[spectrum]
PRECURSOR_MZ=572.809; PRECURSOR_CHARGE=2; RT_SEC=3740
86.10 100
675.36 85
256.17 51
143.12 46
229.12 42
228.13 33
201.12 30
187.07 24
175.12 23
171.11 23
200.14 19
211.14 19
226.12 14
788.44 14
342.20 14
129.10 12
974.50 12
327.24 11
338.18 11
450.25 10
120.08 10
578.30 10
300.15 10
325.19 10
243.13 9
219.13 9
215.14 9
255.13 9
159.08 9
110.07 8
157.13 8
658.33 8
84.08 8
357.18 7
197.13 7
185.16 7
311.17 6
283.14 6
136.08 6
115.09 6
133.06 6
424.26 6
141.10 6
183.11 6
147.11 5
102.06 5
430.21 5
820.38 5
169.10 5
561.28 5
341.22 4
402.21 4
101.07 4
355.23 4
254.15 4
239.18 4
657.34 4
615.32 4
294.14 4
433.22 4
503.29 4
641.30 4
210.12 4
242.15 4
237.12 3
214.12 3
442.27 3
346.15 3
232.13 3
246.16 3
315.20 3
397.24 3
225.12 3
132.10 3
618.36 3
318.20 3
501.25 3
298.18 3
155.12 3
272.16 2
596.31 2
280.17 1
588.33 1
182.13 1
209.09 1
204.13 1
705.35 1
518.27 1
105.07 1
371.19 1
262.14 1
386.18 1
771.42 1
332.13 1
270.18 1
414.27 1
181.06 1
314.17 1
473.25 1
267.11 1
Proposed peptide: GLGELPQGFAR (99%)
Mods: none; Molecular formula: C51H81N15O15; Monoisotopic mass: 1143.6037 Da; Explained intensity: 58%; Backbone bonds with an ion: 8 of 10; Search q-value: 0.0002; Neutral mass: 1143.603 Da; Peptide ends: one end was not made by the enzyme; Residues whose order the peaks leave open: G1-L2, G8-F9
Matched peaks: 175.12 = y1, 246.16 = y2, 450.25 = y4, 578.30 = y5, 675.36 = y6, 338.18 = y6 2+, 788.44 = y7, 974.50 = y9, 171.11 = b2, 228.13 = b3, 357.18 = b4, 433.22 = y4-NH3, 561.28 = y5-NH3, 658.33 = y6-NH3, 771.42 = y7-NH3, 210.12 = b3-H2O, 143.12 = a2, 200.14 = a3, 159.08 = GE-CO internal, 187.07 = GE internal, 211.14 = LP internal, 215.14 = EL-CO internal, 225.12 = EL-H2O internal, 226.12 = PQ internal, 243.13 = EL internal, 283.14 = PQG internal, 300.15 = LGE internal, 430.21 = PQGF internal, 501.25 = PQGFA internal, 86.10 = imm L/I, 101.07 = imm Q, 102.06 = imm E, 120.08 = imm F

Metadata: The sample derives from Saccharomyces cerevisiae. The digest was prepared with trypsin. The peptides were measured on Q Exactive HF.